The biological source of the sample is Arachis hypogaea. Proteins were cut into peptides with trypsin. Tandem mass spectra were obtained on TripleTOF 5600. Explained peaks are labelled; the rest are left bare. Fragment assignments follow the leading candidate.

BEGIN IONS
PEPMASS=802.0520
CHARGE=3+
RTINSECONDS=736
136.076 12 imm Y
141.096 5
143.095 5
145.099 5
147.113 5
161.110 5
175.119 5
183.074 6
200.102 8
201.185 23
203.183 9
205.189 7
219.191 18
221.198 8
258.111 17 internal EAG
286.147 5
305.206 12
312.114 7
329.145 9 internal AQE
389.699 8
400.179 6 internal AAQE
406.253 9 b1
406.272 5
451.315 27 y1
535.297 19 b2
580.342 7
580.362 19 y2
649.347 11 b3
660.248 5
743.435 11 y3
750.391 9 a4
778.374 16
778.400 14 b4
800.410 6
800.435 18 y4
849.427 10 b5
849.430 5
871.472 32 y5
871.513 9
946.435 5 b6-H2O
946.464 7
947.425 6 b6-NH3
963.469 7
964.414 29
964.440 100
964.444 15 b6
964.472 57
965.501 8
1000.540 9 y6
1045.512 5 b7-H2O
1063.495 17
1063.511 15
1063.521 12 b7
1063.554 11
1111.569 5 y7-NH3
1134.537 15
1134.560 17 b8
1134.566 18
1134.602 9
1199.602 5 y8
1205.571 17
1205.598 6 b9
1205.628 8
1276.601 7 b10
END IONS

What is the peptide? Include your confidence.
{"(+304.21)-TENEADVAAAQEAGYEK(+304.21)": 0.99}

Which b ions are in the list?
b1, b2, b3, b4, b5, b6, b7, b8, b9 and b10.

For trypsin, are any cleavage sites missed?
Zero.

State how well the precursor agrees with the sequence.
The error is -28.0 ppm relative to the theoretical m/z of 802.0745.

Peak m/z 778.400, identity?
The ion at m/z 778.400 is b4, corresponding to the first 4 residues (TENE), charge 1+.